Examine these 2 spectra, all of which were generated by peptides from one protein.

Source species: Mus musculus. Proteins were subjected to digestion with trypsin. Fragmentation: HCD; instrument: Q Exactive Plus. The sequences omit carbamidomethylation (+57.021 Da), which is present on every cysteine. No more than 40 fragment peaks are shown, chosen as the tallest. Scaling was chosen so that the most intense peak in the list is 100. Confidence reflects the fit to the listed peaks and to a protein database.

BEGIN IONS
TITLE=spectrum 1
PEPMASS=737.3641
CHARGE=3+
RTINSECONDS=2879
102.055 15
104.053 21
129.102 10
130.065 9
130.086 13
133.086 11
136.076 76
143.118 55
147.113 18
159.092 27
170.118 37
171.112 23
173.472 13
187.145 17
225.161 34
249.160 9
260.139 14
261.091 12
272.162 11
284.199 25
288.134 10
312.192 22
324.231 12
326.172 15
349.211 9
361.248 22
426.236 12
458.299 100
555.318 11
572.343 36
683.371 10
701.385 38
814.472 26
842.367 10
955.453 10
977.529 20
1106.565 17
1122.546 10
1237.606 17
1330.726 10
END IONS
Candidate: GITWGEDTLMEYLENPK[hydroxyisobutyryl]K
ID confidence: probable, 90%
Also possible: none in contention
Peaks accounted for: 458.299 y3, 136.076 imm Y, 143.118 a2, 701.385 y5, 572.343 y4, 159.092 imm W, 814.472 y6, 284.199 internal PK[hydroxyisobutyryl]-CO, 171.112 b2, 312.192 internal PK[hydroxyisobutyryl], 361.248 y2, 104.053 imm M, 977.529 y7, 147.113 y1, 1237.606 y9, 1106.565 y8, 102.055 imm E, 260.139 internal TW-CO, 130.086 y1-NH3, 426.236 internal NPK[hydroxyisobutyryl], 261.091 internal ME, 272.162 b3, 555.318 y4-NH3, 683.371 y5-H2O, 129.102 y1-H2O, 288.134 internal TW, 842.367 b8-H2O, 955.453 b9-H2O

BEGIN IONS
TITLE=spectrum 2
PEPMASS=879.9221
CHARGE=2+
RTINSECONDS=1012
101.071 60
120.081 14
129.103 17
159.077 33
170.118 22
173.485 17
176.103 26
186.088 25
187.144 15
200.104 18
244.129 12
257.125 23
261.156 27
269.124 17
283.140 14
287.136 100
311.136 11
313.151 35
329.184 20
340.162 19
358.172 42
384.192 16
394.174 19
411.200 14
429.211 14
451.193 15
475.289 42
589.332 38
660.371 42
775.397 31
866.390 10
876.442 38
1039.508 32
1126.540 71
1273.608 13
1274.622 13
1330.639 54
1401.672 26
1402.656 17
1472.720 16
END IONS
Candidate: TGQAAGFSYTDANK[hydroxyisobutyryl]NK
ID confidence: probable, 90%
Also possible: none in contention
Peaks accounted for: 287.136 b3, 1126.540 y9, 101.071 imm Q, 1330.639 y11, 358.172 b4, 475.289 y3, 660.371 y5, 876.442 y7, 589.332 y4, 159.077 b2, 1039.508 y8, 775.397 y6, 261.156 y2, 1401.672 y12, 186.088 internal GQ, 257.125 internal GQA, 329.184 internal NK[hydroxyisobutyryl], 340.162 b4-H2O, 200.104 internal QA, 269.124 b3-H2O, 129.103 y1-H2O, 120.081 imm F, 429.211 b5, 411.200 b5-H2O, 1274.622 y10 isotope, 1273.608 y10, 244.129 y2-NH3

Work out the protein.
Cytochrome c, somatic (Cycs, P62897).

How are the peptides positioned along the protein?
TGQAAGFSYTDANKNK (41-56), GITWGEDTLMEYLENPKK (57-74).

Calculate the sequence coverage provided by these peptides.
Coverage = 34/105 residues = 32%.